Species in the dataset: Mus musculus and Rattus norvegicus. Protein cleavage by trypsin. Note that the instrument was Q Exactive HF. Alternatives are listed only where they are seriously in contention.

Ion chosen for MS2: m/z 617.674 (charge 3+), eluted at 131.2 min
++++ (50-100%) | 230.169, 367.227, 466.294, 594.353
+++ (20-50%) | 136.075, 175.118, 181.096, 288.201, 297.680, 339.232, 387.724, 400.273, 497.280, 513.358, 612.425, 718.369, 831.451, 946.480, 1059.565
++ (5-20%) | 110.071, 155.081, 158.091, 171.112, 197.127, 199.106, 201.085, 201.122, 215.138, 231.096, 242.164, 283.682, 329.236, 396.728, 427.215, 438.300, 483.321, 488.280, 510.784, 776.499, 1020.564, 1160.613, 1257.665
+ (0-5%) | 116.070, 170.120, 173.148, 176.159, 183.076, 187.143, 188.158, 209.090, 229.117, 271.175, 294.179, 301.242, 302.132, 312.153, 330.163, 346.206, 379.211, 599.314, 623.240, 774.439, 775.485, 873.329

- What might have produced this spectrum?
  [+229.1629]-HVQPTLDLTEAELR 99%

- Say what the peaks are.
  {"y1+": 175.118, "y2+": 288.201, "y4+": 488.280, "y6+": 718.369, "y7+": 831.451, "y8+": 946.480, "y9+": 1059.565, "y10+": 1160.613, "y11+": 1257.665, "b1+": 367.227, "b2+": 466.294, "b3+": 594.353, "b3++": 297.680, "b4++": 346.206, "b5++": 396.728, "b7+": 1020.564, "b7++": 510.784, "y1-NH3+": 158.091, "y2-NH3+": 271.175, "y5-H2O+": 599.314, "b5-H2O+": 774.439, "b5-H2O++": 387.724, "a1+": 339.232, "a2+": 438.300, "int(PT-CO)": 171.112, "int(PT-H2O)": 181.096, "int(EA-H2O)": 183.076, "int(TL-CO)": 187.143, "int(TL-H2O)": 197.127, "int(PT)": 199.106, "int(EA)": 201.085, "int(LD-CO)": 201.122, "int(TL)": 215.138, "int(LD)": 229.117, "int(TE)": 231.096, "int(TEA)": 302.132, "int(TLD-H2O)": 312.153, "int(TLD)": 330.163, "int(PTLD)": 427.215, "Imm-H": 110.071, "intact tag": 230.169}
Further peaks fit a co-eluting peptide: [+229.1629]-VALVYGQM[+15.9949]NEPPGAR, 3+, precursor 616.32. Ions: b2+ 400.273, y5+ 497.280, b3+ 513.358, b4+ 612.425, b5+ 775.485